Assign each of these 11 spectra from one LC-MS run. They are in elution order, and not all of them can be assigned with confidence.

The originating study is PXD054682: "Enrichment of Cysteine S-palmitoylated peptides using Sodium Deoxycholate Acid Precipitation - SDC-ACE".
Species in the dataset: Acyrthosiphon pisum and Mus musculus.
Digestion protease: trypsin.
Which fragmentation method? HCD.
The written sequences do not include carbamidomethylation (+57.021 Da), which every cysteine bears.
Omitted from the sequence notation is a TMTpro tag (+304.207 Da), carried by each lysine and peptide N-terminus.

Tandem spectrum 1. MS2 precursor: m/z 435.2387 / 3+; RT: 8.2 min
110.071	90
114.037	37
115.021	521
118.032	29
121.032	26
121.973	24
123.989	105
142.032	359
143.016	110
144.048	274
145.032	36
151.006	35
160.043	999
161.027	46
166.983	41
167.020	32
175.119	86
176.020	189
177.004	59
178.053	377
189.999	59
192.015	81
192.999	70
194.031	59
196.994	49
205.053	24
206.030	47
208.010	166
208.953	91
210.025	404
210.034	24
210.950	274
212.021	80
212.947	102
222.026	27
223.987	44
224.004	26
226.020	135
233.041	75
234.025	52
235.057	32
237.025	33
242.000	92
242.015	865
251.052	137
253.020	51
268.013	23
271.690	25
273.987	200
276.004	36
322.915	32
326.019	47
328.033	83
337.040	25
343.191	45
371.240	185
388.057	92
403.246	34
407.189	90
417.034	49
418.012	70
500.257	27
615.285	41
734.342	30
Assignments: no assignments
Peptide call: no confident match
Observed mass: 1302.694 Da

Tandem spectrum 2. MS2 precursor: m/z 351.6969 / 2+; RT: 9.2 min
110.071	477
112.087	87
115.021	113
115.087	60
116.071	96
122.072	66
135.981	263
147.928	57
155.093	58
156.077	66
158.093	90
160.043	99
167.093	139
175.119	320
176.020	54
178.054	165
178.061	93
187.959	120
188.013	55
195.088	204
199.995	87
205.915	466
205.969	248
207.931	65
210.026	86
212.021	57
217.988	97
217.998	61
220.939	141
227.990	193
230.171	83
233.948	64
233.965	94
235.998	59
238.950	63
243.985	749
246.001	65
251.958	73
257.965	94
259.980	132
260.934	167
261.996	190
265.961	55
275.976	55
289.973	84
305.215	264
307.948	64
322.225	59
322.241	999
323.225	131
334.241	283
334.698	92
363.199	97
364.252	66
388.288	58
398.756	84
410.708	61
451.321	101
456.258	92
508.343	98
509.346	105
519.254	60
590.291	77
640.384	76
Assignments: no assignments
Peptide call: no peptide assigned
Observed mass: 701.379 Da

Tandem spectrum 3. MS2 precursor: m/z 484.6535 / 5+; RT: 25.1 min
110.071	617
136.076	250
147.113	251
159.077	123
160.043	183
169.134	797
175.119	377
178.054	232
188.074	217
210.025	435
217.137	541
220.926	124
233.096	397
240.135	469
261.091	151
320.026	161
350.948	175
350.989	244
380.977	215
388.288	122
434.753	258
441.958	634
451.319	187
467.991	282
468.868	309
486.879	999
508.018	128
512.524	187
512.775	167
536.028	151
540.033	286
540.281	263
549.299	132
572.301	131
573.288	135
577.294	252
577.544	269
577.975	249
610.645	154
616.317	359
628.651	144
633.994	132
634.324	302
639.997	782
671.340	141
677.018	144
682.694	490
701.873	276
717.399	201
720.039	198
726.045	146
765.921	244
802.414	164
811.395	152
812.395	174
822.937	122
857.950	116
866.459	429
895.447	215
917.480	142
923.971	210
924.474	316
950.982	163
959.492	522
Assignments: no assignments
Peptide call: unidentified
Observed mass: 2418.231 Da

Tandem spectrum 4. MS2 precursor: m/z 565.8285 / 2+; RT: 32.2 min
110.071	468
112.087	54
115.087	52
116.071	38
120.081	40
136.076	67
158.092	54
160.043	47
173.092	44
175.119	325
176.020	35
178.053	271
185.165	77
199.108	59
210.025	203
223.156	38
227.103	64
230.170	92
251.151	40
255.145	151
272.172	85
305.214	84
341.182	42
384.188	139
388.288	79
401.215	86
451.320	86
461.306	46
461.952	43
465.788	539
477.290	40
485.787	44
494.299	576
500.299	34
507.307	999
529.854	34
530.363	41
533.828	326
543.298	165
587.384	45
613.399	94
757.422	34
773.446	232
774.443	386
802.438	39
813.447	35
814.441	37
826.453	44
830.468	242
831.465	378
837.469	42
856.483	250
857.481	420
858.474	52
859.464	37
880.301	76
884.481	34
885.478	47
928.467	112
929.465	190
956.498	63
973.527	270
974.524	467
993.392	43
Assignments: no assignments
Peptide call: unknown
Observed mass: 1129.642 Da

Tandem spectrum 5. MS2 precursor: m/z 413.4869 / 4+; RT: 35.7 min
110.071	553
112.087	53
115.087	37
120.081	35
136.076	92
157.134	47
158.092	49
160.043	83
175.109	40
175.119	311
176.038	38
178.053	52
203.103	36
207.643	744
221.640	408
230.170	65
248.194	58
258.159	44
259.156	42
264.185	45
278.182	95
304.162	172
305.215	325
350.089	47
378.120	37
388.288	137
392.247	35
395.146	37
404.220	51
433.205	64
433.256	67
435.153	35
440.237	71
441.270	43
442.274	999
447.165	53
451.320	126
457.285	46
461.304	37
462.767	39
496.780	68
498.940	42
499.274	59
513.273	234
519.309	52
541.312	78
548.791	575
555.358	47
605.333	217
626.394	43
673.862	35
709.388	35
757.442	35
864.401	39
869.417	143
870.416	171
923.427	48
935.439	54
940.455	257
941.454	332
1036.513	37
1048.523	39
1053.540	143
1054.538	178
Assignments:
442.27: b1
548.79: y6++
110.07: immonium H
221.64: b1++
305.22: intact tag
175.12: y1
513.27: y5++
605.33: y7++
304.16: y2
278.18: b2++
433.26: y4++
433.21: y3
112.09: immonium R-NH3
158.09: y1-NH3
555.36: b2
626.39: b3
Peptide call: HLACKEER (very strong)
Explained intensity: 51%
Protein's organism: Mus musculus
Observed mass: 1649.918 Da

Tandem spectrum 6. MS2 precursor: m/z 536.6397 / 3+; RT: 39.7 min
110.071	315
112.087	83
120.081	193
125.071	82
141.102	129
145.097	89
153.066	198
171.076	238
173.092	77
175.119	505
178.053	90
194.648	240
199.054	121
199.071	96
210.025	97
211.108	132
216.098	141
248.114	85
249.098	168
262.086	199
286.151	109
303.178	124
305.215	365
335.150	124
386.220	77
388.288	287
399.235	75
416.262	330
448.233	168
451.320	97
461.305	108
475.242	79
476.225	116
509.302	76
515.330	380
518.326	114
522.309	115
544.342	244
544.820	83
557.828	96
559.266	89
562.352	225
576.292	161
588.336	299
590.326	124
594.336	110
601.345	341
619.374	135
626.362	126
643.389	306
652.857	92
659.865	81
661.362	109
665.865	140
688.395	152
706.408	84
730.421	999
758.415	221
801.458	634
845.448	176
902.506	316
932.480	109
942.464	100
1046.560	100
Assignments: no assignments
Peptide call: no confident match
Observed mass: 1606.897 Da

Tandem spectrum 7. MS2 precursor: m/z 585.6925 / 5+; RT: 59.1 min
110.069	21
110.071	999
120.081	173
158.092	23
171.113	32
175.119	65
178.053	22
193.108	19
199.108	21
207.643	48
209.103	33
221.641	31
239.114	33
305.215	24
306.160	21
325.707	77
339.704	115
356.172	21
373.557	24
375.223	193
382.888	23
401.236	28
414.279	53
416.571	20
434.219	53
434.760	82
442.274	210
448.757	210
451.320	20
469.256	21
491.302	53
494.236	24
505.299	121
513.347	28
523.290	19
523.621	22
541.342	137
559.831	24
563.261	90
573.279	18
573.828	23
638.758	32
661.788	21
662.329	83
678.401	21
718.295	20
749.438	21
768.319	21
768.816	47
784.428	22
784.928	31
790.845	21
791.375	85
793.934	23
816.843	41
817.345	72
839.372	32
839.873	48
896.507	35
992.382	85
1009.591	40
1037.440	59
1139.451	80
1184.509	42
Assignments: no assignments
Peptide call: none found
Observed mass: 2923.426 Da

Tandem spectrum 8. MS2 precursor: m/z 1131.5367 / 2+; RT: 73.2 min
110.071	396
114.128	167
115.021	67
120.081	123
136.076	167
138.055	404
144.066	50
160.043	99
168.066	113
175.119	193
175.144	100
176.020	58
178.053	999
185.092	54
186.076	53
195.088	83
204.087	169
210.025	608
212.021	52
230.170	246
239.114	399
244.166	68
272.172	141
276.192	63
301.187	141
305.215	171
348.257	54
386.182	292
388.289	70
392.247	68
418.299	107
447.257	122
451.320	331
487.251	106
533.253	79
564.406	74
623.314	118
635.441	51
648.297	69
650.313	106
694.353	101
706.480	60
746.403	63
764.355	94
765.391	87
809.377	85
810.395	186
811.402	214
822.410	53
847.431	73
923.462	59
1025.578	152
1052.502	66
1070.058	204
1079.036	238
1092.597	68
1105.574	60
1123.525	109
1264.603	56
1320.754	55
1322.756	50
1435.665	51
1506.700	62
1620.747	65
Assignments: no assignments
Peptide call: no reliable match
Observed mass: 2261.059 Da

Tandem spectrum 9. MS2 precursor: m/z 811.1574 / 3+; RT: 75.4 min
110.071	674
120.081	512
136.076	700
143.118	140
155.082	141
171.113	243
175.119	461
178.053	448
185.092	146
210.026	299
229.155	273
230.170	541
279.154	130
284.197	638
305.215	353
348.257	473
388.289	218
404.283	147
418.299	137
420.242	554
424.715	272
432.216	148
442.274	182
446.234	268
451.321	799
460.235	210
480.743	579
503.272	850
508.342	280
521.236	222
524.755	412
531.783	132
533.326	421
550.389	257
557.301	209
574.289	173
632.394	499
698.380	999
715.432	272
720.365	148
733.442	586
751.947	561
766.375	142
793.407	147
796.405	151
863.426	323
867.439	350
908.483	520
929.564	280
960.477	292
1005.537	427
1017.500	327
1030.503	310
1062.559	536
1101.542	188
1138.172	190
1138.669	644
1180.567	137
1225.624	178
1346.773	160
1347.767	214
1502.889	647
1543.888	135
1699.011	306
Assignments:
1502.89: y10
733.44: b4
751.95: y10++
420.24: b1
632.39: b3
175.12: y1
533.33: b2
305.22: intact tag
1699.01: y12
929.56: b6
715.43: b4-H2O
Peptide call: DIVTPVPQEEVKTVIR (moderate)
Observed mass: 2430.450 Da

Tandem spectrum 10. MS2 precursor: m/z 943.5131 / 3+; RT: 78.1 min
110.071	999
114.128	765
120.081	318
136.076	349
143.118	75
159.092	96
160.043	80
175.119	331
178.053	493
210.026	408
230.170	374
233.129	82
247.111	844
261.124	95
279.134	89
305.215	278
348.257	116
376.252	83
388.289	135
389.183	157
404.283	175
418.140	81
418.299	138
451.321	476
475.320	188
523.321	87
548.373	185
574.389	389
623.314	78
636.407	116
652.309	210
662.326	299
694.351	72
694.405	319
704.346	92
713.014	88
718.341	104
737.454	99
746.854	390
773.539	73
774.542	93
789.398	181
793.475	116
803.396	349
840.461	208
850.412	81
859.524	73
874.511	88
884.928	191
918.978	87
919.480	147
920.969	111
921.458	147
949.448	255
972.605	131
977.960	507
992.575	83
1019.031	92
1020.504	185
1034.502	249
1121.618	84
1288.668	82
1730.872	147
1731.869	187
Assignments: no assignments
Peptide call: no peptide assigned
Observed mass: 2827.517 Da

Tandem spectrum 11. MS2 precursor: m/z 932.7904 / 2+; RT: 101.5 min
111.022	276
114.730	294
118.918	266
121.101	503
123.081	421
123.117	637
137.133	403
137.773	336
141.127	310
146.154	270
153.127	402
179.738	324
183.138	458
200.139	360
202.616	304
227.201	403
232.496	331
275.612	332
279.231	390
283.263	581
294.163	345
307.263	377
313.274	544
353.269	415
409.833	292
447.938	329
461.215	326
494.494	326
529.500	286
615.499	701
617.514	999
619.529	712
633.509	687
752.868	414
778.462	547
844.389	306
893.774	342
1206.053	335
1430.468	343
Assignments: no assignments
Peptide call: not identified
Observed mass: 1863.566 Da